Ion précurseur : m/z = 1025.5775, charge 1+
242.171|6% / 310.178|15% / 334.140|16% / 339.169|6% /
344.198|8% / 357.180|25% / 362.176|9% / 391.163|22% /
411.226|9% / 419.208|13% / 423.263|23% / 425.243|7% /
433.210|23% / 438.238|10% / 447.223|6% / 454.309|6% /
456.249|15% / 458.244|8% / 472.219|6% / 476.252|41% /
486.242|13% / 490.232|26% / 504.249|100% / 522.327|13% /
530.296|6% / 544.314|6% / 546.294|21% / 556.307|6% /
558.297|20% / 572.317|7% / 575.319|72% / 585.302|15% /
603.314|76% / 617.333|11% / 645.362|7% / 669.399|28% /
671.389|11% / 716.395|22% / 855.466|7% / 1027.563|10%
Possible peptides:
  GIADFVLKY (99%)
Chemical formula: C50H76N10O13 | Calculated monoisotopic mass: 1024.5593 Da | Mass error: +10.6 ppm | Explained intensity: 68% | Bond coverage: 5 of 8 | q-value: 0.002 | Organism: Homo sapiens | Neutral mass: 1024.570 Da
Marked peaks: 504.249 -> b5; 603.314 -> b6; 575.319 -> a6; 476.252 -> a5; 669.399 -> y5; 357.180 -> b4; 423.263 -> y3; 433.210 -> int. ADFV; 716.395 -> b7; 334.140 -> int. ADF; 310.178 -> y2; 585.302 -> b6-H2O; 486.242 -> b5-H2O; 522.327 -> y4; 362.176 -> int. DFV; 855.466 -> y7; 339.169 -> b4-H2O; 447.223 -> int. IADF

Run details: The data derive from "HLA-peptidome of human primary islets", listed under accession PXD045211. This sample is of Homo sapiens origin. Recorded for this sample: material: pancreatic islets; clinical group: non-diabetic donor; treatment: none (untreated); extract: HLA class I-bound peptides (W6/32 immunoprecipitation). Take into account that no protease digestion was applied to these peptides. Which instrument? timsTOF SCP.